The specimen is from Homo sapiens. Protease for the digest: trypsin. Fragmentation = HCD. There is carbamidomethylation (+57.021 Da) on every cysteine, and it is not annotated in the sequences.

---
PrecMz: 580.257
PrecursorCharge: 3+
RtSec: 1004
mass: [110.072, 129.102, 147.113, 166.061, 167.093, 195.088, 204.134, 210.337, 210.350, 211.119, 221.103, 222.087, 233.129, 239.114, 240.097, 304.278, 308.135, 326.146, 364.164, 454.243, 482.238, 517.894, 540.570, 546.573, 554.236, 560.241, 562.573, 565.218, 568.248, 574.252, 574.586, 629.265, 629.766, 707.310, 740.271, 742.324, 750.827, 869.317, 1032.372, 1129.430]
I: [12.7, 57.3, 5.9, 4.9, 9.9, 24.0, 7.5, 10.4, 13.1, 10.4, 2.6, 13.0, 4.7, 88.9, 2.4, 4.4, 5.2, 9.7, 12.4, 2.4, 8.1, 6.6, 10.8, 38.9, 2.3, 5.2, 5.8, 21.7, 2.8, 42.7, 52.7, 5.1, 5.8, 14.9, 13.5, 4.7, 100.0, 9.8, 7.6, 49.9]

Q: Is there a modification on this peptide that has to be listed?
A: No, nothing to report.

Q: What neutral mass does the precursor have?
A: A neutral mass of 1737.749 Da follows from (m/z − 1.00728) × 3.

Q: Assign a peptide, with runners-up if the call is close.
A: THSGVKPYECSECGK
Assignment confidence: 99%

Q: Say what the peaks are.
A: 110.072 [H immonium]; 129.102 [y1-H2O]; 147.113 [y1]; 204.134 [y2]; 211.119 [a2]; 221.103 [b2-H2O]; 239.114 [b2]; 308.135 [b3-H2O]; 326.146 [b3]; 364.164 [y3]; 454.243 [a5]; 482.238 [b5]; 546.573 [y14+++]; 565.218 [y9++]; 574.252 [parent-H2O+++]; 574.586 [parent-NH3+++]; 629.265 [y10++]; 629.766 [y10++ isotope]; 707.310 [y12++]; 740.271 [y6]; 750.827 [y13++]; 869.317 [y7]; 1032.372 [y8]; 1129.430 [y9]